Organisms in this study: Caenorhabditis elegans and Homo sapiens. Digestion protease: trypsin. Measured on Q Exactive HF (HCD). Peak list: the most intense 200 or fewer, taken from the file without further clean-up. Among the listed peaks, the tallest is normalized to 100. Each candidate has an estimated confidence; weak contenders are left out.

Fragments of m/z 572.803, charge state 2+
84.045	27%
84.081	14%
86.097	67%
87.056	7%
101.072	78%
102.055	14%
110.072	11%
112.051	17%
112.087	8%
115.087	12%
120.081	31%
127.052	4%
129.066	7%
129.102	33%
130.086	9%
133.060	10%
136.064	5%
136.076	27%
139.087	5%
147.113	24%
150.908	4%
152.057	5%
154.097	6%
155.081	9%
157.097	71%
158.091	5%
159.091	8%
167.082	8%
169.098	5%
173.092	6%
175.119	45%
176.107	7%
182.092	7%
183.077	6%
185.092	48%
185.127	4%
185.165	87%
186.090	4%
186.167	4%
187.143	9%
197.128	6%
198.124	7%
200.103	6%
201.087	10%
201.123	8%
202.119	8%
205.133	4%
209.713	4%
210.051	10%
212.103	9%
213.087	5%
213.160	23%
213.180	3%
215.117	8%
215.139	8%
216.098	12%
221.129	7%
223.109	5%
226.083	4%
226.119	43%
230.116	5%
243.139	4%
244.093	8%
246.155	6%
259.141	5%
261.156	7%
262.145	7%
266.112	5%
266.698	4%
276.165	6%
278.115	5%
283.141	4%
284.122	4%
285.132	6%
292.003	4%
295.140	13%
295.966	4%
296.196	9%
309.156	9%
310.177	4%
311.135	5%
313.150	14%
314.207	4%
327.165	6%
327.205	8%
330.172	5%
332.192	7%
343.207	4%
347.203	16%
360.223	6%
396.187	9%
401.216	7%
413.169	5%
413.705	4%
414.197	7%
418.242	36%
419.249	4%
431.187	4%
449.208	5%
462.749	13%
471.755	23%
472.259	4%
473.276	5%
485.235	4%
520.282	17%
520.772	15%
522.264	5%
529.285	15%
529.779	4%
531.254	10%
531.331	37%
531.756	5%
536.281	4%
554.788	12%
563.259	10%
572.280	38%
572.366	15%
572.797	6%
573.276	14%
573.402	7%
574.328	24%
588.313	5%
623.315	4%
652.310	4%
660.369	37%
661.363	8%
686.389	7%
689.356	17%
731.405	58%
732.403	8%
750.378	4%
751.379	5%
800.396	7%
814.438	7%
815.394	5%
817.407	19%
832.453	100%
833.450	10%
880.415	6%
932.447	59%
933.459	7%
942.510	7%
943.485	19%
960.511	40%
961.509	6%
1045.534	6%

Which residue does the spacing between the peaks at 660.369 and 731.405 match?
Subtraction gives 71.036, which matches the residue mass of alanine (A) (71.037).

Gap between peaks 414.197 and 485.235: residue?
The gap is 71.038, which matches alanine (A), residue mass 71.037.

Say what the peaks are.
  84.045 imm(E-H2O)
  86.097 imm(L/I)
  101.072 imm(Q)
  102.055 imm(E)
  112.087 imm(R-NH3)
  155.081 internal TA-H2O
  157.097 a2
  158.091 y1-NH3
  167.082 b2-H2O
  173.092 internal TA
  175.119 y1
  183.077 internal AE-H2O
  185.092 b2
  185.127 internal IA
  198.124 internal PQ-CO
  201.087 internal AE
  202.119 internal QT-CO
  212.103 internal QT-H2O
  226.119 internal PQ
  230.116 internal QT
  259.141 y2-NH3
  276.165 y2
  295.140 b3-H2O
  309.156 internal PQT-H2O
  313.150 b3
  327.165 internal PQT
  347.203 y3
  396.187 b4-H2O
  401.216 y4-NH3
  414.197 b4
  418.242 y4
  419.249 y4 isotope
  471.755 y9-H2O++
  472.259 y9-H2O++ isotope
  485.235 b5
  520.282 y10-H2O++
  520.772 y10-NH3++
  529.285 y10++
  531.331 y5
  572.797 precursor++
  660.369 y6
  731.405 y7
  732.403 y7 isotope
  814.438 y8-H2O
  832.453 y8
  833.450 y8 isotope
  942.510 y9-H2O
  943.485 y9-NH3
  960.511 y9
  961.509 y9 isotope

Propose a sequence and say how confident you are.
SPQTAEIAATR (prob. 99%)

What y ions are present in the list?
y1, y2, y3, y4, y5, y6, y7, y8, y9 and y10.

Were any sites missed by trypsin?
No.

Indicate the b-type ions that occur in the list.
b2, b3, b4 and b5.

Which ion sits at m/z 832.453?
Peak m/z 832.453 -> y8: the last 8 residues (TAEIAATR), charge 1+.